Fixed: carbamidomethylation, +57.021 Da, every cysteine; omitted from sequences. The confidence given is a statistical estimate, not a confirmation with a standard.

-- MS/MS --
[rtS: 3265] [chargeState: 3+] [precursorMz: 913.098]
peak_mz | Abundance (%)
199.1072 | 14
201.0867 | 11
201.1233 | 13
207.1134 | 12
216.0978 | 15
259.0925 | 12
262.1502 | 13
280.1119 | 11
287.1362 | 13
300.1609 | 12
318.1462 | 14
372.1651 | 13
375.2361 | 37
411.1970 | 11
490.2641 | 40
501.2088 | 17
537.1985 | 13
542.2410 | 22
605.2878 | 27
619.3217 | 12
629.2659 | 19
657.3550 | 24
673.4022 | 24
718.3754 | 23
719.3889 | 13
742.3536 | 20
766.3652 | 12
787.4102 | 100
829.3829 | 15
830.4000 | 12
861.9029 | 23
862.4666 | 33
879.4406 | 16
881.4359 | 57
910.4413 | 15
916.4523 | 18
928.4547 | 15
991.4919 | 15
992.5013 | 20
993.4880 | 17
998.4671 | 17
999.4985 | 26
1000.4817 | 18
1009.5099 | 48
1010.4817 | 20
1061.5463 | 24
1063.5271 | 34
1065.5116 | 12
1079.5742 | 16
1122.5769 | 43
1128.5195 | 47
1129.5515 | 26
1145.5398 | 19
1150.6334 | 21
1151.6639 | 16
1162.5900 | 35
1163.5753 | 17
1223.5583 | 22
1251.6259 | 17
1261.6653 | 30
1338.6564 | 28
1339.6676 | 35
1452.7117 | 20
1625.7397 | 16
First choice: AYHEQLSVAEVTNACFEPANQMVK at M+1, moderate, 75%; alternatively AYHEQLSVAEITTACFEPANQMVK, very weak, 10%
More than one peptide fits the precursor and some of the fragments.
Observed mass: 2736.272 Da (M+1 peak)
Fragment matches (top candidate):
ion	m/z
y5	619.3217
y7	787.4102
y8	916.4523
y9	1063.5271
y10	1223.5583
b3	372.1651
b4	501.2088
b5	629.2659
b6	742.3536
b7	829.3829
b8	928.4547
b9	999.4985
b10	1128.5195
b8-H2O	910.4413
b11-H2O²⁺	605.2878
a2	207.1134
internal TNA	287.1362
internal PANQ	411.1970
internal PANQM	542.2410

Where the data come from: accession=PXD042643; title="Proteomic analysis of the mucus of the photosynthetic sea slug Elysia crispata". Origin (species): Elysia crispata. Sample conditions: material: mucus; time: adult. Protein cleavage by trypsin. Data were collected with HCD fragmentation on Q Exactive.